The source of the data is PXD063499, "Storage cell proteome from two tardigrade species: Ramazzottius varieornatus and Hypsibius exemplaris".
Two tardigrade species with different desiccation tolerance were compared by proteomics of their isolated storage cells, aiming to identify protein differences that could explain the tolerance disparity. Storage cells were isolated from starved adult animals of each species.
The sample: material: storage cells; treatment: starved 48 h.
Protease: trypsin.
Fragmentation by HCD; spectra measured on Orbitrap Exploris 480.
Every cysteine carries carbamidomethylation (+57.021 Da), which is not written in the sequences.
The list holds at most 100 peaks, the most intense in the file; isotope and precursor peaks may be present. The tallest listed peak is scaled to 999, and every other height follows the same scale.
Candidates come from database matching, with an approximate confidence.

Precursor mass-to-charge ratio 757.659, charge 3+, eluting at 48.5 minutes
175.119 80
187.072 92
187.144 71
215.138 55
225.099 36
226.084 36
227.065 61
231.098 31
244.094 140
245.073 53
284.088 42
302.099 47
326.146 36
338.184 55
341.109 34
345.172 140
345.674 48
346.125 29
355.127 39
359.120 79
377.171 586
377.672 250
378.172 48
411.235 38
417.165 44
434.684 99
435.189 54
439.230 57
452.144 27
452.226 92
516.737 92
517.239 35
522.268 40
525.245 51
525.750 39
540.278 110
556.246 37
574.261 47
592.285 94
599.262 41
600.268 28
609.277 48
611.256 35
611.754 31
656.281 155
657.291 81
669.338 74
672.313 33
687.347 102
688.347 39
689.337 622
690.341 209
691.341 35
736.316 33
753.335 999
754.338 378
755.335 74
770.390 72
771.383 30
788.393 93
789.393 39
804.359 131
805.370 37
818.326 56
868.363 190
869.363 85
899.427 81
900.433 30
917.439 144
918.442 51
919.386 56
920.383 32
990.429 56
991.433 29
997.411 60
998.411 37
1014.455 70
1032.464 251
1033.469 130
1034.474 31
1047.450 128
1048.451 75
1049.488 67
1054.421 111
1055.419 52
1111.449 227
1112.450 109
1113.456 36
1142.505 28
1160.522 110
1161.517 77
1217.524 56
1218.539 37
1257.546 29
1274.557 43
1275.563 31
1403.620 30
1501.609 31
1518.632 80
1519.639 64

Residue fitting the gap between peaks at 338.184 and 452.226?
The residue matching the gap of 114.042 is asparagine (N), residue mass 114.043.

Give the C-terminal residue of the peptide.
Arginine (R).

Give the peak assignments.
175.119 (y1+ +R), 338.184 (y2+ +Y), 452.226 (y3+ +N), 599.262 (y4+ +M[Oxidation]), 656.281 (y5+ +G), 753.335 (y6+ +P), 377.171 (y6++), 868.363 (y7+ +D), 434.684 (y7++), 997.411 (y8+ +E), 1054.421 (y9+ +G), 1111.449 (y10+ +G), 215.138 (b2+ +IT), 439.230 (b4+ +SH), 540.278 (b5+ +T), 687.347 (b6+ +F), 788.393 (b7+ +T), 917.439 (b8+ +E), 1032.464 (b9+ +D), 516.737 (b9++), 1160.522 (b10+ +Q), 609.277 (b11++ +G), 1274.557 (b12+ +G), 1403.620 (b13+ +E), 1518.632 (b14+ +D), 592.285 (y5-CH4SO+), 689.337 (y6-CH4SO+), 736.316 (y6-NH3+), 345.172 (y6-CH4SO++), 804.359 (y7-CH4SO+), 990.429 (y9-CH4SO+), 1047.450 (y10-CH4SO+), 611.256 (y11-H2O++), 522.268 (b5-H2O+), 669.338 (b6-H2O+), 770.390 (b7-H2O+), 899.427 (b8-H2O+), 1014.455 (b9-H2O+), 1142.505 (b10-H2O+), 1257.546 (b12-NH3+), 1501.609 (b14-NH3+), 187.144 (a2+), 411.235 (a4+), 187.072 (int(GE)), 225.099 (int(SH)), 231.098 (int(TE)), 244.094 (int(DQ)), 284.088 (int(GED-H2O)), 302.099 (int(GED)), 326.146 (int(TSH)), 346.125 (int(TED)), 359.120 (int(GGED)), 345.674 (y6-CH4SO++ 13C), 377.672 (y6++ 13C), 378.172 (y6++ 13C2), 435.189 (y7++ 13C), 517.239 (b9++ 13C), 600.268 (y4+ 13C), 611.754 (y11-H2O++ 13C), 657.291 (y5+ 13C), 688.347 (b6+ 13C), 690.341 (y6-CH4SO+ 13C), 691.341 (y6-CH4SO+ 13C2), 754.338 (y6+ 13C), 789.393 (b7+ 13C), 869.363 (y7+ 13C), 900.433 (b8-H2O+ 13C), 918.442 (b8+ 13C), 991.433 (y9-CH4SO+ 13C), 998.411 (y8+ 13C), 1033.469 (b9+ 13C), 1034.474 (b9+ 13C2), 1048.451 (y10-CH4SO+ 13C), 1055.419 (y9+ 13C), 1112.450 (y10+ 13C), 1113.456 (y10+ 13C2), 1161.517 (b10+ 13C), 1275.563 (b12+ 13C), 1519.639 (b14+ 13C)

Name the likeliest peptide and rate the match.
ITSHTFTEDQGGEDPGM[Oxidation]NYR
Confidence: very strong

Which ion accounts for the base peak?
The ion y6+ accounts for m/z 753.335: the last 6 residues (PGMNYR), charge 1+.